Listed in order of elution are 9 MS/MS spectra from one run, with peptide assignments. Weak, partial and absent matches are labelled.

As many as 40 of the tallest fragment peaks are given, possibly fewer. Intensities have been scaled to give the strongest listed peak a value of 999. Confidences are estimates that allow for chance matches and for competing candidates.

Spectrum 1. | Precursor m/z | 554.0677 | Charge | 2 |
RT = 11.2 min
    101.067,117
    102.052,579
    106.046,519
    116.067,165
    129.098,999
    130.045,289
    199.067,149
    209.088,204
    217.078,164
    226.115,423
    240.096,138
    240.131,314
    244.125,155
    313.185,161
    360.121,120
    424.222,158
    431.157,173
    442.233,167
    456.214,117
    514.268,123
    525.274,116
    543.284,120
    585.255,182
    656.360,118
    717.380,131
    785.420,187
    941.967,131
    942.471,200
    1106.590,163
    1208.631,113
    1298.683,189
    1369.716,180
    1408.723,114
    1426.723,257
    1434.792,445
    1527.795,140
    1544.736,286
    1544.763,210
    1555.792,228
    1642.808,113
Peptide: no peptide assigned

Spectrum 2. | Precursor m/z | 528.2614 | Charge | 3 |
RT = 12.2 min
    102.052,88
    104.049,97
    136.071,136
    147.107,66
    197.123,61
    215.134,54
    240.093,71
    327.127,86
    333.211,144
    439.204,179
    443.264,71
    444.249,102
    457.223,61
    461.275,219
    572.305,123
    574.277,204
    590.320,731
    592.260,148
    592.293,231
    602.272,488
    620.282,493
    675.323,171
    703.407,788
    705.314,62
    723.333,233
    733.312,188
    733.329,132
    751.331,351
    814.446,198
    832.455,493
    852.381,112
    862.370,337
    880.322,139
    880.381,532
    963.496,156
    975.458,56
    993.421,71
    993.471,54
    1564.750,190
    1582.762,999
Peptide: not identified

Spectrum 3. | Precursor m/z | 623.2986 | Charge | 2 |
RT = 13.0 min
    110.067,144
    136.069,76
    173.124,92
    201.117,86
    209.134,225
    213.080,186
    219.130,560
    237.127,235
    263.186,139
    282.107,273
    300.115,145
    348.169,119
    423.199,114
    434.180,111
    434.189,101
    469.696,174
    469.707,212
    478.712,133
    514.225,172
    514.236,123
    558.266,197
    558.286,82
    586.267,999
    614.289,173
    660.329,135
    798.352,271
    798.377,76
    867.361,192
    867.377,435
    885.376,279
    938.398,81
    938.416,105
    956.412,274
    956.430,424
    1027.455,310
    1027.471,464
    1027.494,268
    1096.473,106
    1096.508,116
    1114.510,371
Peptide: HVEGYPDSAASL
Probability: 0.99
Molecular formula: C54H80N14O20
Precursor error: +12.3 ppm
Explained intensity: 67%
Bonds covered: 8 of 11
Protein match: Disintegrin and metalloproteinase domain-containing protein 8 (ADAM8, P78325)
Fragment matches:
110.067 → a1
201.117 → y2-H2O
209.134 → a2
219.130 → y2
237.127 → b2
282.107 → PDS-H2O internal
300.115 → PDS internal
348.169 → b3-H2O
423.199 → b4
434.189 → b8-H2O++
469.707 → b9-H2O++
478.712 → b9++
514.225 → b10++
558.266 → a5
586.267 → b5
614.289 → parent-H2O++
660.329 → y7
798.352 → b7
867.361 → b8-H2O
885.376 → b8
938.398 → b9-H2O
956.412 → b9
1027.455 → b10
1096.473 → b11-H2O
1114.510 → b11

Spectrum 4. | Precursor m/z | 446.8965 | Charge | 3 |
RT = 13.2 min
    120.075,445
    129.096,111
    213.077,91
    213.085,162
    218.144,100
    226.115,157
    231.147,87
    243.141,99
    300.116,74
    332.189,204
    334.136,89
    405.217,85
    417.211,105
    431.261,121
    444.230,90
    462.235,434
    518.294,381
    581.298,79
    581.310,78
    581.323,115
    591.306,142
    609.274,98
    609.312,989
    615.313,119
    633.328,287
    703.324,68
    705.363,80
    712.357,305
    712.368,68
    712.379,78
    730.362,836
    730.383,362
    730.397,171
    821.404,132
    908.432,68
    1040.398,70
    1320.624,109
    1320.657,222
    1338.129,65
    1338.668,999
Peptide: unidentified

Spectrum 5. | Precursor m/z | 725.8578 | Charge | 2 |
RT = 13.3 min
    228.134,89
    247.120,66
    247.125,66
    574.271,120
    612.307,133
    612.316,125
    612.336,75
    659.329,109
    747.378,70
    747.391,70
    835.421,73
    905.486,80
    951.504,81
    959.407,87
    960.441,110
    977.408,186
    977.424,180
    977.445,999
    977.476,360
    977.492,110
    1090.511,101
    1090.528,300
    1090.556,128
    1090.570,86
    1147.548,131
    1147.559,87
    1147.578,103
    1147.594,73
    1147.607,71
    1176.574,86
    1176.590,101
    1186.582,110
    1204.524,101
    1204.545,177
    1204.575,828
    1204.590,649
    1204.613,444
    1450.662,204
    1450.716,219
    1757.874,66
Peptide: RPTEQYSDIGGLD
Probability: 0.95
Molecular formula: C61H95N17O24
Precursor error: +18.9 ppm
Explained intensity: 19%
Bonds covered: 6 of 12
Protein match: 26S proteasome regulatory subunit 6A (PSMC3, P17980)
Fragment matches:
247.125 → y2
574.271 → b10++
612.307 → b5
659.329 → b12++
959.407 → b8-H2O
977.424 → b8
1090.511 → b9
1147.548 → b10
1176.574 → a11
1204.545 → b11
1450.662 → parent

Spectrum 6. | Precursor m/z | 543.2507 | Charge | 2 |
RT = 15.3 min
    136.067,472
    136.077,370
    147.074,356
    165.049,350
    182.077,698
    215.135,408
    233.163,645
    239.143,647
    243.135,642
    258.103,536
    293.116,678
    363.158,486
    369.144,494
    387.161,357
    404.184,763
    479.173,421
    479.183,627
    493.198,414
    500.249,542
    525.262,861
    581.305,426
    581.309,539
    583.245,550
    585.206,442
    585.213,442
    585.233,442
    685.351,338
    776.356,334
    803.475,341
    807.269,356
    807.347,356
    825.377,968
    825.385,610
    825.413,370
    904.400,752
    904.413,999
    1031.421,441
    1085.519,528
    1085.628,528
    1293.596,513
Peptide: IEEQFEQY
Probability: 0.85
Molecular formula: C49H68N10O18
Precursor error: +14.3 ppm
Explained intensity: 21%
Bonds covered: 4 of 7
Protein match: Septin-1 (SEPTIN1, Q8WYJ6)
Fragment matches:
136.077 → imm(Y)
182.077 → y1
215.135 → a2
243.135 → b2
293.116 → y2-NH3
500.249 → b4
776.356 → b6
904.400 → b7

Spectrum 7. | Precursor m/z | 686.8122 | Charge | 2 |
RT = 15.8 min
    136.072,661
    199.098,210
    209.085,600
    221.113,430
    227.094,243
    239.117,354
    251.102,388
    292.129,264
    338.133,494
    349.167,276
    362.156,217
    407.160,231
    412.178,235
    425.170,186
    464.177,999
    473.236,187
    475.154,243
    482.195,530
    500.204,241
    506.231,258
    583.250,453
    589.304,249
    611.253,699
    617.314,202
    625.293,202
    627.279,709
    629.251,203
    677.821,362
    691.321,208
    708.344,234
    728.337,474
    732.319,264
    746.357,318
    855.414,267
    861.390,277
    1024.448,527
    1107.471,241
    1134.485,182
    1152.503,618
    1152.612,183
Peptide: EPEGSFVDYQTT
Probability: 0.90
Molecular formula: C60H85N13O24
Precursor error: +19.5 ppm
Explained intensity: 55%
Bonds covered: 6 of 11
Protein match: Talin-1 (TLN1, Q9Y490)
Fragment matches:
209.085 → b2-H2O
221.113 → y2
227.094 → b2
292.129 → YQ internal
338.133 → b3-H2O
349.167 → y3
407.160 → DYQ internal
482.195 → b5-H2O
500.204 → b5
506.231 → VDYQ internal
627.279 → y5
629.251 → b6-H2O
677.821 → parent-H2O++
708.344 → y6-H2O
728.337 → b7-H2O
746.357 → b7
855.414 → y7-H2O
861.390 → b8
1024.448 → b9
1134.485 → b10-H2O
1152.503 → b10

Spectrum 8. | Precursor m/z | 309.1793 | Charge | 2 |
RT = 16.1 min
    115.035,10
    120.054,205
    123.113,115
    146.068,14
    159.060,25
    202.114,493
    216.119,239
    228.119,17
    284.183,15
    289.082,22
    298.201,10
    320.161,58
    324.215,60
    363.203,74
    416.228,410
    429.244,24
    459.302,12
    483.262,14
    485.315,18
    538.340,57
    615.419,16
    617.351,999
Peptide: unassigned

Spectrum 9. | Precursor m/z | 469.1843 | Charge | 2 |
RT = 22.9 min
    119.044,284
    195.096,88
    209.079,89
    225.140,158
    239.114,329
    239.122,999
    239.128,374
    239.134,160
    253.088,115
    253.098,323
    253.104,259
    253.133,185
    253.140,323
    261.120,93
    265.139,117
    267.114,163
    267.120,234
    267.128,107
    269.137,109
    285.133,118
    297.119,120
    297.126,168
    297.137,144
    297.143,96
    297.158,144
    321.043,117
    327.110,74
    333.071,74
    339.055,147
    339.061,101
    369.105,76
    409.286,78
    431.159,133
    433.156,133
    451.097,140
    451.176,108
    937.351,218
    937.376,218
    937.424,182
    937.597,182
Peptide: no peptide assigned

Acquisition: Sample from Homo sapiens. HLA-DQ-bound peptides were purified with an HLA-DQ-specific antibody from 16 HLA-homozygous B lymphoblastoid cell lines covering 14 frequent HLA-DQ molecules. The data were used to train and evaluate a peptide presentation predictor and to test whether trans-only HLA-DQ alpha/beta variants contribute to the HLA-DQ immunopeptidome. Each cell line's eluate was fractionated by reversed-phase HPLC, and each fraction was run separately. Recorded for this sample: run type: fraction series; strain: IHW09061; material: HLA-homozygous B lymphoblastoid cells; medium: RPMI with 15% fetal bovine serum and sodium pyruvate; extract: HLA-DQ-bound peptides (SPVL3 antibody affinity eluate); fraction: RP-HPLC fraction 19. There was no protease digestion in this experiment. Acquisition was done on TripleTOF 5600.